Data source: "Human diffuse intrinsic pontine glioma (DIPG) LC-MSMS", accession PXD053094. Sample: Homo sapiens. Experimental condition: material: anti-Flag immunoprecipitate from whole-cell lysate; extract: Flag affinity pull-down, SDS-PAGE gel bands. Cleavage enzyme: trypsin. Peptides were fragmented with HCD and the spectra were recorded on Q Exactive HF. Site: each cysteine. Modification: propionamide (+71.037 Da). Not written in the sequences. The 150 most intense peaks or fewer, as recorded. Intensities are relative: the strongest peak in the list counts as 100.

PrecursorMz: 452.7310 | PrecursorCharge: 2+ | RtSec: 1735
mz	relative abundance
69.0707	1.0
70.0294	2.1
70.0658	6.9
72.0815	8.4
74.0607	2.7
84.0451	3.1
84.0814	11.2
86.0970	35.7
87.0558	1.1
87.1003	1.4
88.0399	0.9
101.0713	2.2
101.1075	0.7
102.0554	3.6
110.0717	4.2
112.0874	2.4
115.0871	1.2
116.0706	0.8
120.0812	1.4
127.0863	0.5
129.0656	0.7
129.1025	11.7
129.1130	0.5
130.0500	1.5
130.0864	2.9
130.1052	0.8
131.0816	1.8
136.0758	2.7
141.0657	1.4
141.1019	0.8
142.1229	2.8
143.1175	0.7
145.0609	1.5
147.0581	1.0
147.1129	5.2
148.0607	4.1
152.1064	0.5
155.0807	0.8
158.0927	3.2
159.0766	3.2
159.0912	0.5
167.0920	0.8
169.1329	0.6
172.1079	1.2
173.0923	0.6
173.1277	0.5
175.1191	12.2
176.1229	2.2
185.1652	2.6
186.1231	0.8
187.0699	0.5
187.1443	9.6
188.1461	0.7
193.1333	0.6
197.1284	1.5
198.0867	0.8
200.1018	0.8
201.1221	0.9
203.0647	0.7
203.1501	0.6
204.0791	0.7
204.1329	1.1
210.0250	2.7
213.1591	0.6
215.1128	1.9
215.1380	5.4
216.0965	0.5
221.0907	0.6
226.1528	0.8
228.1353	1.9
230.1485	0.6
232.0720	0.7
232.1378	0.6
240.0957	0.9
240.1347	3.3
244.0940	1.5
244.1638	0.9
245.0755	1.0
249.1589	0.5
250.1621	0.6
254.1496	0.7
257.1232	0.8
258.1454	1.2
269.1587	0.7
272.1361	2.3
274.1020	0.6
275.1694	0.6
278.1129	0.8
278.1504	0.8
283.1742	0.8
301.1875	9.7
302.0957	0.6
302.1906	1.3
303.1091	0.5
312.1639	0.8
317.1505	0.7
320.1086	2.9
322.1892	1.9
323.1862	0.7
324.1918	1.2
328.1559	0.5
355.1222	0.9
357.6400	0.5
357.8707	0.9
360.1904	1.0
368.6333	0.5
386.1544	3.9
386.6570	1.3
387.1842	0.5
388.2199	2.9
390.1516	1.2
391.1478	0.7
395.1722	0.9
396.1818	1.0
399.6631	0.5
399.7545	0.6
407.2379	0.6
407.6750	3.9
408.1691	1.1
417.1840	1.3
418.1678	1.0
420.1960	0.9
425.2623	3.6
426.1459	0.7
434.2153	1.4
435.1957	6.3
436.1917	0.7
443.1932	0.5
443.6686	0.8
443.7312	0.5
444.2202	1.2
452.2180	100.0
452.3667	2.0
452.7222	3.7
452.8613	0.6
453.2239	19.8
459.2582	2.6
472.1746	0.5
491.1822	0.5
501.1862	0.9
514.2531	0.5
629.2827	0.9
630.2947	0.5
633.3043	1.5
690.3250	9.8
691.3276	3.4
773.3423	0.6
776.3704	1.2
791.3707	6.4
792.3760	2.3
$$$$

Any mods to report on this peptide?
No reportable modification.

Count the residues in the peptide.
Peptide length = 9 residues.

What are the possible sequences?
1. ITGCASPGK (confidence 0.99)

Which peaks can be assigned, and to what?
- y1, 147.1129
- y2, 204.1329
- y3, 301.1875
- y4, 388.2199
- y5, 459.2582
- y6, 633.3043
- y6^2, 317.1505
- y7, 690.3250
- y8, 791.3707
- b2, 215.1380
- y1-H2O, 129.1025
- y1-NH3, 130.0864
- y2-H2O, 186.1231
- y3-H2O, 283.1742
- y8-H2O^2, 387.1842
- b2-H2O, 197.1284
- b3-H2O, 254.1496
- a2, 187.1443
- a3, 244.1638
- p-H2O^2, 443.7312
- p-NH3^2, 444.2202
- immonium P, 70.0658
- immonium T, 74.0607
- immonium K-NH3, 84.0814
- immonium L/I, 86.0970
- immonium K, 101.1075
- immonium L/I+i, 87.1003
- a2+i, 188.1461
- y3+i, 302.1906
- y7+i, 691.3276
- y8+i, 792.3760